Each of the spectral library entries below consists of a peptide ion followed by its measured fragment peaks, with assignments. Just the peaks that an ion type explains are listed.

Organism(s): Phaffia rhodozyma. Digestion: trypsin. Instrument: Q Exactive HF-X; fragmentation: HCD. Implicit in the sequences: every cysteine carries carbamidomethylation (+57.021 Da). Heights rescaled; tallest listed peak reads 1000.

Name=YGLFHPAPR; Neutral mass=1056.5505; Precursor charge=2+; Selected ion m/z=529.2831
# m/z	rel_int	label
110.072	331	imm(H)
136.076	242	imm(Y)
175.119	243	y1
221.092	180	b2
289.165	136	y5^2+
334.176	117	b3
440.261	1000	y4
447.750	105	y8^2+
577.321	264	y5
590.307	144	a5
618.306	80	b5
724.389	178	y6
$$$$
Reliability: confident, 99%

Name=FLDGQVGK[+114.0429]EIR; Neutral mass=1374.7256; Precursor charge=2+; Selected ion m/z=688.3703
# m/z	rel_int	label
120.081	830	imm(F)
175.119	264	y1
186.087	67	internal GQ
233.165	1000	a2
261.160	324	b2
288.203	230	y2
301.114	258	internal DGQ
376.187	120	b3
417.246	110	y3
659.383	109	y4
716.405	940	y5
815.474	492	y6
943.527	145	y7
1000.554	344	y8
1098.553	81	y9-NH3
1115.580	763	y9
1228.661	77	y10
$$$$
Reliability: confident, 99%

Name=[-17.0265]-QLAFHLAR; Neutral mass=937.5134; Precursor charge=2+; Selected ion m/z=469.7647
# m/z	rel_int	label
110.071	499	imm(H)
120.081	989	imm(F)
175.119	424	y1
197.128	275	a2
246.156	480	y2
248.653	861	y4^2+
251.150	159	internal HL
268.165	106	a3
285.135	91	internal FH
296.160	84	b3
322.187	402	y5^2+
357.705	228	y6^2+
359.240	785	y3
496.298	1000	y4
552.292	192	a5
580.289	197	b5
643.367	364	y5
$$$$
Reliability: confident, 99%

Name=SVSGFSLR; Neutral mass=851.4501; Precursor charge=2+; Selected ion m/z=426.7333
# m/z	rel_int	label
120.081	159	imm(F)
145.061	29	internal SG
158.093	34	y1-NH3
159.113	1000	a2
173.129	85	internal SL-CO
175.119	172	y1
187.108	230	b2
201.123	38	internal SL
271.176	33	y2-NH3
288.203	48	y2
358.208	31	y3-NH3
375.234	55	y3
379.161	26	internal SGFS
522.303	54	y4
579.327	107	y5
649.332	24	y6-NH3
666.357	936	y6
$$$$
Reliability: confident, 99%

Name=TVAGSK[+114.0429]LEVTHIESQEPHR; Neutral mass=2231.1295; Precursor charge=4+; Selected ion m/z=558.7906
# m/z	rel_int	label
110.072	96	imm(H)
173.128	1000	a2
175.119	98	y1
201.123	307	b2
205.119	61	y3^2+
272.161	35	b3
409.230	214	y3
538.273	37	y4
566.777	89	y9^2+
606.315	59	y14^3+
617.303	58	y10^2+
635.326	69	y15^3+
654.333	38	y16^3+
666.835	49	y11^2+
667.336	51	y11^2+ isotope
678.011	112	y17^3+
722.351	38	y12-H2O^2+
731.357	123	y12^2+
753.365	95	y6
787.900	170	y13^2+
882.405	165	y7
995.489	86	y8
$$$$
Reliability: confident, 99%